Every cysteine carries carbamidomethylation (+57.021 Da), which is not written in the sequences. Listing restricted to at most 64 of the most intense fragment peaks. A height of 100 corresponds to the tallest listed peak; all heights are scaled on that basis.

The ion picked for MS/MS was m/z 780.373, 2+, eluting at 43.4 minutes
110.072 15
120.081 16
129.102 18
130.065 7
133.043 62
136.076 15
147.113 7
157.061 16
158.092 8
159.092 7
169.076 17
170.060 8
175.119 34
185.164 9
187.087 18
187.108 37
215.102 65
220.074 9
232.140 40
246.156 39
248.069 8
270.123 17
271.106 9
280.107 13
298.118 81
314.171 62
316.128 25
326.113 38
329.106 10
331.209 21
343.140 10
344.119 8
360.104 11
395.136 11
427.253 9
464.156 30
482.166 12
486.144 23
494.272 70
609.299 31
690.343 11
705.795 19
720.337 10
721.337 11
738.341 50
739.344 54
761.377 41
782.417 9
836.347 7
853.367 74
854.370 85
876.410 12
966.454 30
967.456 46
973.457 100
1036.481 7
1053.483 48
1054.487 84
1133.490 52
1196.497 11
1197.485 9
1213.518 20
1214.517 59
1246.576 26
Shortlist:
- DVVICPDASLEDAR, 99%
Modified residues: only the fixed ones
Calculated mass: 1558.7297 Da
Matched intensity: 31%
Bond coverage: 9 of 13
Order not shown by the fragments: D1-V2, S9-D12
Ions assigned:
110.072 15 ?
120.081 16 ?
129.102 18 ?
130.065 7 ?
133.043 62 immonium C(cam)
136.076 15 ?
147.113 7 ?
157.061 16 ?
158.092 8 y1-NH3
159.092 7 ?
169.076 17 ?
170.060 8 ?
175.119 34 y1
185.164 9 ?
187.087 18 ?
187.108 37 a2
215.102 65 b2
220.074 9 ?
232.140 40 ?
246.156 39 y2
248.069 8 ?
270.123 17 ?
271.106 9 ?
280.107 13 ?
298.118 81 ?
314.171 62 b3
316.128 25 ?
326.113 38 ?
329.106 10 ?
331.209 21 ?
343.140 10 ?
344.119 8 ?
360.104 11 ?
395.136 11 ?
427.253 9 b4
464.156 30 ?
482.166 12 ?
486.144 23 ?
494.272 70 ?
609.299 31 ?
690.343 11 y6
705.795 19 ?
720.337 10 ?
721.337 11 ?
738.341 50 ?
739.344 54 ?
761.377 41 y7
782.417 9 ?
836.347 7 ?
853.367 74 ?
854.370 85 ?
876.410 12 y8
966.454 30 ?
967.456 46 ?
973.457 100 y9
1036.481 7 ?
1053.483 48 ?
1054.487 84 ?
1133.490 52 y10
1196.497 11 ?
1197.485 9 ?
1213.518 20 ?
1214.517 59 ?
1246.576 26 y11

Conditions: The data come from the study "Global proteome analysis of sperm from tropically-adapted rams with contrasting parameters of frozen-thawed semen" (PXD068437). Sample organism: Ovis aries. Experimental condition: strain: hair sheep. Digested with trypsin. Which instrument? Q Exactive Plus.